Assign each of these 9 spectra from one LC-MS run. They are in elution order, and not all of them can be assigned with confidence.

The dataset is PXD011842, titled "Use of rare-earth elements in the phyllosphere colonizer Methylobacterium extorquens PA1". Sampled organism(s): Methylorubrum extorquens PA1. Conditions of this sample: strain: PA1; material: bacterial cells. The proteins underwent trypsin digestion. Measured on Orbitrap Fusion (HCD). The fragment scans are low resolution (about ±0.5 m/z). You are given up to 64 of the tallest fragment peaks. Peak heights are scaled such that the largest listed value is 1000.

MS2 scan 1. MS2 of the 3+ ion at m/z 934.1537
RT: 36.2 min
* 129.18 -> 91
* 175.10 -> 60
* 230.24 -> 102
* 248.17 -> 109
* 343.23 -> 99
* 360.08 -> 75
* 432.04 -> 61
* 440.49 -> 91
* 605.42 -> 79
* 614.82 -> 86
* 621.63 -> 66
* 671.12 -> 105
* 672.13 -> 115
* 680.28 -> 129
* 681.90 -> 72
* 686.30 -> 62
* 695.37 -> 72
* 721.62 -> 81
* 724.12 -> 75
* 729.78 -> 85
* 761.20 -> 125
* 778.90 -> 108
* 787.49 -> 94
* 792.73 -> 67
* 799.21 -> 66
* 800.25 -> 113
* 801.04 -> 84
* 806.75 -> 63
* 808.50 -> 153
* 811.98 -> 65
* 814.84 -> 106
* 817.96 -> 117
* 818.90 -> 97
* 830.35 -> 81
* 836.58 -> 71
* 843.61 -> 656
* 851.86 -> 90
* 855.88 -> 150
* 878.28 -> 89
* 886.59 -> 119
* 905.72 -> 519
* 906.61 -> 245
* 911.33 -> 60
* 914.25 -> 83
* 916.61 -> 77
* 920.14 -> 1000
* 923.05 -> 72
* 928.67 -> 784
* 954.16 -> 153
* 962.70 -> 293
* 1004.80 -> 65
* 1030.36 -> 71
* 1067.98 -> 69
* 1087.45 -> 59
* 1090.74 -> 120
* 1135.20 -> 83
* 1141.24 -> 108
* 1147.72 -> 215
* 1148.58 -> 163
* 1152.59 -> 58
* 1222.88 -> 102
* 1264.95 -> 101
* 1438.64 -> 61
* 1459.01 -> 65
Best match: unidentified
Neutral mass: 2799.439 Da

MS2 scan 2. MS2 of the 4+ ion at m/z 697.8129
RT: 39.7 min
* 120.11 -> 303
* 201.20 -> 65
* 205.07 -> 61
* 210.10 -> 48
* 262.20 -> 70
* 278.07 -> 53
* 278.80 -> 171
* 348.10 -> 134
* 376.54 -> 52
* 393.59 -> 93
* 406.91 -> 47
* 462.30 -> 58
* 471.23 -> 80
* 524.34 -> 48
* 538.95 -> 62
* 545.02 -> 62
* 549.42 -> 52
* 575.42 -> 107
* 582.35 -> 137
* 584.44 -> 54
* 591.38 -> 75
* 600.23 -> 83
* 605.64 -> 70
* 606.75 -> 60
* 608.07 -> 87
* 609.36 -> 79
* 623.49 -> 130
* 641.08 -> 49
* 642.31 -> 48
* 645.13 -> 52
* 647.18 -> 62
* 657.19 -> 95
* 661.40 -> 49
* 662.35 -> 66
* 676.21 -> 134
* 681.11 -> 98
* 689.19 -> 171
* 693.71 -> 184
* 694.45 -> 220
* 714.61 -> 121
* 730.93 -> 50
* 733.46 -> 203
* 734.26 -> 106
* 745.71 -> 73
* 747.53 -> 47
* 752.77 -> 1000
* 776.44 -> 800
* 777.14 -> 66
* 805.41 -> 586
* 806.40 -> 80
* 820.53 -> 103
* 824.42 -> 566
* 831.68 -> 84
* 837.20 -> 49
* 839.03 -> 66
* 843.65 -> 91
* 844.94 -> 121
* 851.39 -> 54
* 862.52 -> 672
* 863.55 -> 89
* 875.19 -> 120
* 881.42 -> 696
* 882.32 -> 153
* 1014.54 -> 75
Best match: FGGGGSAGGN[Deamidated]RFGGGGGGYGGGGGGGFDRGPAR
Est. probability: 35%
Neutral mass: 2787.222 Da
Peak identities:
120.11 → F immonium
205.07 → b2
262.20 → b3
278.80 → y5^2+
348.10 → a5
591.38 → b8
609.36 → y14^2+
676.21 → b17^2+ or y23^3+
693.71 → precursor-18^4+
714.61 → y24^3+
733.46 → y25^3+
752.77 → y26^3+
776.44 → y18^2+
824.42 → y29^3+ or y20-18^2+
843.65 → b21^2+
881.42 → y32^3+

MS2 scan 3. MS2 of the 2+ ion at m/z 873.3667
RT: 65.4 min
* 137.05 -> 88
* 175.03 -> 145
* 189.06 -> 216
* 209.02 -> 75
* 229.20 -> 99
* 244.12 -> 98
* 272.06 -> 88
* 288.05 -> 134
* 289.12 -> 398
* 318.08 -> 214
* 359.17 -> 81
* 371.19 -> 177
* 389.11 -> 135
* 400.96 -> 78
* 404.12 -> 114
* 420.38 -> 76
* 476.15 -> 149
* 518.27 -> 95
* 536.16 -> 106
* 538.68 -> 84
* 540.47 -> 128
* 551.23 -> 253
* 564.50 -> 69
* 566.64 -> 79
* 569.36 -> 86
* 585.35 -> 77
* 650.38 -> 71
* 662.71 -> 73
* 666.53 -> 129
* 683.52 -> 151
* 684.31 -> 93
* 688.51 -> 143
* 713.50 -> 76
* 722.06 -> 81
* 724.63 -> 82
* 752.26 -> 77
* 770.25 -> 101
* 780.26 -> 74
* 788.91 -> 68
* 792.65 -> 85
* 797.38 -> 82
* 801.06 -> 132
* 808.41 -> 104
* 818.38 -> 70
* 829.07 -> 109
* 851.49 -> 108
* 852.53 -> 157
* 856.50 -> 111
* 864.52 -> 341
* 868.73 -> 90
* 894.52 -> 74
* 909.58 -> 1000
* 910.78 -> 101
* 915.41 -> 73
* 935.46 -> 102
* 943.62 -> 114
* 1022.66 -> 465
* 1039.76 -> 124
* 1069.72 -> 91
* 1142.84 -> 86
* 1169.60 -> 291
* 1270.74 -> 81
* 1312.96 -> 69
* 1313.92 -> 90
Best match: STN[Deamidated]GDTFLGGEDFDNR
Est. probability: 95%
Share of listed intensity explained: 45% | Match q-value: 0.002 | Taxon: Methylorubrum extorquens | Neutral mass: 1744.719 Da | Order taken from the database: S1-T2, G4-D5, G10-D12
Peak identities:
175.03 → y1
189.06 → b2
272.06 → y2-17
289.12 → y2
404.12 → y3
476.15 → b5
551.23 → y4
585.35 → y10^2+
722.06 → y13^2+
852.53 → y7
864.52 → precursor-18^2+
894.52 → b9
909.58 → y8
1022.66 → y9
1169.60 → y10
1270.74 → y11

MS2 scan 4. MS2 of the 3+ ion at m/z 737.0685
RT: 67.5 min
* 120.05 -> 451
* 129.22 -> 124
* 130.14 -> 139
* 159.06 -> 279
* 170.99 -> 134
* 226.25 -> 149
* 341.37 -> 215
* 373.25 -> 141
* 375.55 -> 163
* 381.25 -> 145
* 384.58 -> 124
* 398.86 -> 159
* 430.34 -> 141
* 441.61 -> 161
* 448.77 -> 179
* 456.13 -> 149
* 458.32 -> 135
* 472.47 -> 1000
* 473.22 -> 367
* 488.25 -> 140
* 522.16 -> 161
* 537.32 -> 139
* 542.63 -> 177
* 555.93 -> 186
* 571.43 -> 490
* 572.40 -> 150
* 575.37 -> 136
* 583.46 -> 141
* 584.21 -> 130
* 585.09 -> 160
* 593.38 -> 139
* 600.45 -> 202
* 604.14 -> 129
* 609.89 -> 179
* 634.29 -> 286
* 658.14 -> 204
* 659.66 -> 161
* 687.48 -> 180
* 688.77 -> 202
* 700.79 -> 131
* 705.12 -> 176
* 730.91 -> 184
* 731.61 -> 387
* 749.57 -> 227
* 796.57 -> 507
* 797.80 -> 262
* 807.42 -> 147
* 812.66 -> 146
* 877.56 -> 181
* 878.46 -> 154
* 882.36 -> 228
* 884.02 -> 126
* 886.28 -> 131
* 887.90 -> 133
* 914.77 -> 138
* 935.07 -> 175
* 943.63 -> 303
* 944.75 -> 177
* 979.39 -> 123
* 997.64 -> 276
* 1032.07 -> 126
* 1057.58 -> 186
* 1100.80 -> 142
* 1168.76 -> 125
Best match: RSTILPQFVGITFGVHN[Deamidated]GHK
Est. probability: 98%
Share of listed intensity explained: 38% | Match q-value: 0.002 | Taxon: Methylorubrum extorquens | Neutral mass: 2208.184 Da | Order taken from the database: R1-I4, P6-Q7, T12-F13, G14-V15, G18-H19
Peak identities:
120.05 → F immonium
129.22 → a1 or y1-18
226.25 → b2-18
341.37 → y3
398.86 → b7^2+
430.34 → a4
458.32 → b4
522.16 → b9^2+
555.93 → y10^2+
571.43 → b5
572.40 → b5 isotope
575.37 → y5-18 or y11-18^2+
593.38 → y5
634.29 → y12^2+
749.57 → y7
796.57 → b7
877.56 → b16^2+
935.07 → b17^2+
943.63 → b8
944.75 → b8 isotope
997.64 → y9
1032.07 → b19^2+

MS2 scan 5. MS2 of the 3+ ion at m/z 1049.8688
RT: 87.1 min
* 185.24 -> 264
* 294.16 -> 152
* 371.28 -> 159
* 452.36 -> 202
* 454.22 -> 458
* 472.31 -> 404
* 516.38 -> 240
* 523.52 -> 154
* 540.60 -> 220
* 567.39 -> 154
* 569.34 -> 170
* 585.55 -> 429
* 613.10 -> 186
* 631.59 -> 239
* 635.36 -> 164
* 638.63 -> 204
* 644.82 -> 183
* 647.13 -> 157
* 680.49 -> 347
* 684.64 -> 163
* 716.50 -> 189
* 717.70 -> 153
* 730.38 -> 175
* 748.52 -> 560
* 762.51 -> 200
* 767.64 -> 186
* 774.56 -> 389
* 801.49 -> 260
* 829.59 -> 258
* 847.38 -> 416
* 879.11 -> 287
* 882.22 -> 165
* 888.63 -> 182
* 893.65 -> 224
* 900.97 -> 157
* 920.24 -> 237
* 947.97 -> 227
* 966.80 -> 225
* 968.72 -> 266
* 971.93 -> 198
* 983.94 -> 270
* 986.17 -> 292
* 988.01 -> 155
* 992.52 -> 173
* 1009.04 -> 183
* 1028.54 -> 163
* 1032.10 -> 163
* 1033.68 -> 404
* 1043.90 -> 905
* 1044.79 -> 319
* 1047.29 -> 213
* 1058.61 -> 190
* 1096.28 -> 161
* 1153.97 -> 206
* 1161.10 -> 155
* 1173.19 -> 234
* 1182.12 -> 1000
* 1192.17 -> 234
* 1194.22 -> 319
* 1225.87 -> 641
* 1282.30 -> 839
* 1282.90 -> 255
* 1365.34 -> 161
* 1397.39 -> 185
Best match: ALADTIISGGYDITSGGTDN[Deamidated]HLMLVDLQKK
Est. probability: 80%
Neutral mass: 3146.585 Da
Peak identities:
185.24 → b2
371.28 → b4
472.31 → b5
516.38 → y4
567.39 → b6-18
585.55 → b6
613.10 → y10^2+
631.59 → y5
680.49 → b7-18
730.38 → y6
847.38 → b18^2+
879.11 → y16^2+
986.17 → y18^2+
1043.90 → y19^2+
1153.97 → y21^2+
1182.12 → y22^2+
1225.87 → y23^2+
1282.30 → y24^2+

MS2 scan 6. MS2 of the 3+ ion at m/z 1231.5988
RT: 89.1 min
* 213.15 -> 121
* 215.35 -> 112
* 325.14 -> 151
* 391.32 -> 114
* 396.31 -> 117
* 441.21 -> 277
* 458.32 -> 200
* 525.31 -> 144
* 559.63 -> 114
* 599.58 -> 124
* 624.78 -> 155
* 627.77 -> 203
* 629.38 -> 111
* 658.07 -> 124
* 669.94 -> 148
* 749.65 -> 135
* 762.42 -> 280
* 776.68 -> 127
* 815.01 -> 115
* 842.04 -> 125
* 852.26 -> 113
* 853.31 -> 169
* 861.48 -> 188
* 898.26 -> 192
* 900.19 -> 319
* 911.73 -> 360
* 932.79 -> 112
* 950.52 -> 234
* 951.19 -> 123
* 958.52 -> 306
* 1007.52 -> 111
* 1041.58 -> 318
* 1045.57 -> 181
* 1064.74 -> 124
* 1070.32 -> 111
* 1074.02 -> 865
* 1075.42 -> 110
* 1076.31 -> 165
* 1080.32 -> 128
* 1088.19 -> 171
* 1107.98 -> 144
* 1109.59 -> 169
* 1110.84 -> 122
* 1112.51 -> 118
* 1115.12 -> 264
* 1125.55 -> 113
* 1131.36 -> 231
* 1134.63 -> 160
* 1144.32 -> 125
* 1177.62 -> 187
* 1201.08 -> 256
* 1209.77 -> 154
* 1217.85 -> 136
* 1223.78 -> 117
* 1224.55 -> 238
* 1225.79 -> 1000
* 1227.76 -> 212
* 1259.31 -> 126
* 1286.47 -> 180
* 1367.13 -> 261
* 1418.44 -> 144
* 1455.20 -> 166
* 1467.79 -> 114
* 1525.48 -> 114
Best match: no reliable match
Neutral mass: 3691.775 Da

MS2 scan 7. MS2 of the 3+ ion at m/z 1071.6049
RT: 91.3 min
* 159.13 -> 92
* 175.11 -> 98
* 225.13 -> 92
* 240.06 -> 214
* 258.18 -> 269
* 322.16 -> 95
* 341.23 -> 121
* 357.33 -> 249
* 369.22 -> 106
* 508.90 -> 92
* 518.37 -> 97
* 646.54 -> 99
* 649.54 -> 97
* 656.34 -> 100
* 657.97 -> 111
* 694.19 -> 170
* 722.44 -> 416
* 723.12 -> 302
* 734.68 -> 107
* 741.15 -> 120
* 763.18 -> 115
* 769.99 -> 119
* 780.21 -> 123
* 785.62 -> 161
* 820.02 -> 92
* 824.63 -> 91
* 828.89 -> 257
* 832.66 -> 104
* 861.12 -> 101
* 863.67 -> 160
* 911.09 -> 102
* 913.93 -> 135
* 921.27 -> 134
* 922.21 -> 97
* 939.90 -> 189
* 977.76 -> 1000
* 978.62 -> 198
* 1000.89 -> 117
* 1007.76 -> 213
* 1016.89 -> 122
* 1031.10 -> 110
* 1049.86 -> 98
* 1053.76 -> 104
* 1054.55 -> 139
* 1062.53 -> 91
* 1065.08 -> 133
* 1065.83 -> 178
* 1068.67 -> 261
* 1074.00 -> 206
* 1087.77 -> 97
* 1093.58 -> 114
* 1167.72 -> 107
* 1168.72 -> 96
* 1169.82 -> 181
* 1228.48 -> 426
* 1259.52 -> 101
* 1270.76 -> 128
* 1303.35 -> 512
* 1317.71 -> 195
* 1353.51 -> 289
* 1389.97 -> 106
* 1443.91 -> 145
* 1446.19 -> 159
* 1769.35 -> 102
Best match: GTLLPRPGILPGDVVLGLPSSGVHSNGFSLVR as its M+1 isotope
Est. probability: 25%
Neutral mass: 3211.793 Da (M+1 peak)
Peak identities:
159.13 → b2
175.11 → y1
357.33 → a4
369.22 → y3-18
508.90 → y9^2+
722.44 → y14^2+
828.89 → b17^2+
911.09 → y27^3+
913.93 → y18^2+ or b28^3+
1087.77 → a11
1259.52 → y12
1270.76 → b13-17
1443.91 → y14

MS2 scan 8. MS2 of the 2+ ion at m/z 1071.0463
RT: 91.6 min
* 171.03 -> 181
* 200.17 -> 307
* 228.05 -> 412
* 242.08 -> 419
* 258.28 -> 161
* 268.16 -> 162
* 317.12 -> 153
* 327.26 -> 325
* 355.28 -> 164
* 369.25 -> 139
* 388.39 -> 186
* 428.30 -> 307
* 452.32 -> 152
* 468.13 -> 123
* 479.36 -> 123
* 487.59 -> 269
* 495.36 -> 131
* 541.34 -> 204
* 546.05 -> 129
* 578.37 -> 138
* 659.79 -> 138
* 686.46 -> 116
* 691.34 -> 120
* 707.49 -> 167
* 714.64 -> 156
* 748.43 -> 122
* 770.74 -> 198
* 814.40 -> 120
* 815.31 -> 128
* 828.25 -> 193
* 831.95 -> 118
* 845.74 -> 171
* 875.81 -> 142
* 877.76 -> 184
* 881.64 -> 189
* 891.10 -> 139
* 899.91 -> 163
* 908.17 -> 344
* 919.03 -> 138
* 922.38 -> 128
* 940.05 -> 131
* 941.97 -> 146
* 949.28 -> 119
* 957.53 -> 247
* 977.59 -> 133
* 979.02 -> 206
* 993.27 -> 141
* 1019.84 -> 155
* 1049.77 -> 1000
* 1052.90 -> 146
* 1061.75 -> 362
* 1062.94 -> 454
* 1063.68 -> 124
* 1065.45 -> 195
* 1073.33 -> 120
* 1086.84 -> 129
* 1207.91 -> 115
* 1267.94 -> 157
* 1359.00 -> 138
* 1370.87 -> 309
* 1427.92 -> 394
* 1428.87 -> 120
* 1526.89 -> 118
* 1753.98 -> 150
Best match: [Carbamyl]-AIVC[Carbamidomethyl]NIGHFDNEIQVAGLK
Est. probability: 80%
Neutral mass: 2140.078 Da
Peak identities:
200.17 → a2
228.05 → b2
317.12 → y3
327.26 → b3
388.39 → y4
487.59 → y5
686.46 → a6
707.49 → b12^2+
714.64 → b6 or y13^2+
828.25 → y15^2+ or b14^2+
877.76 → b15^2+
908.17 → y16^2+
957.53 → y17^2+
1061.75 → precursor-18^2+
1086.84 → y10
1370.87 → y12
1427.92 → y13
1428.87 → y13 isotope
1526.89 → b13
1753.98 → b15

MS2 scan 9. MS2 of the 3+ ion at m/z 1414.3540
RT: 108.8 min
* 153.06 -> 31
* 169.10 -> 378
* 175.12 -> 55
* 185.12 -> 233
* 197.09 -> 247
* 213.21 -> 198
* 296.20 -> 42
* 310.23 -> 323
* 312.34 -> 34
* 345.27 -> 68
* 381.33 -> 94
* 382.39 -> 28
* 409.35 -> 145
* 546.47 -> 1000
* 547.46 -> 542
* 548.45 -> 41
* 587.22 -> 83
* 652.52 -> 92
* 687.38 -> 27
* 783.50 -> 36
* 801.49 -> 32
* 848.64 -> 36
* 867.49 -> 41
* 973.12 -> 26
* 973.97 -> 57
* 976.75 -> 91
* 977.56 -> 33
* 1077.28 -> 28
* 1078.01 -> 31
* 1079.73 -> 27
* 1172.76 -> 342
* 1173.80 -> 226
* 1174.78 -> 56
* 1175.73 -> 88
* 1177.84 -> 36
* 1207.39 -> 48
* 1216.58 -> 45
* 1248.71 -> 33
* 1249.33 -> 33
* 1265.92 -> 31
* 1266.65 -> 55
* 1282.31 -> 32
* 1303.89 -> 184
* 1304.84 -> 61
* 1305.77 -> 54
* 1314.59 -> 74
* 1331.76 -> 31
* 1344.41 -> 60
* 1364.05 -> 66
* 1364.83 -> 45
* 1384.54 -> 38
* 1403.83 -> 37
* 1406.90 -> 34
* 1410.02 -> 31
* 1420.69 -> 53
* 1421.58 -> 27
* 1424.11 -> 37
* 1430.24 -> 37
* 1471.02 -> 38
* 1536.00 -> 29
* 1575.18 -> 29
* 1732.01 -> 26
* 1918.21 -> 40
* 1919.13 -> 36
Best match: VLPVPMMNIVN[Deamidated]GGAHADNPIDFQEFMVMPVGATSLSDAVR
Est. probability: 55%
Also possible: VLPVPMMN[Deamidated]IVNGGAHADNPIDFQEFMVMPVGATSLSDAVR [5%]; VLPVPMMNIVNGGAHADN[Deamidated]PIDFQEFMVMPVGATSLSDAVR [5%]
Too few site-determining ions to place the modification firmly.
Neutral mass: 4240.040 Da
Peak identities (top candidate):
175.12 → y1
185.12 → a2
213.21 → b2
310.23 → b3
345.27 → y3
381.33 → a4
409.35 → b4
587.22 → y12^2+
652.52 → y13^2+
848.64 → y8
976.75 → y10
1172.76 → y12
1173.80 → y12 isotope
1216.58 → b23^2+
1248.71 → b12-18
1266.65 → b12
1303.89 → y13
1304.84 → y13 isotope
1424.11 → y26^2+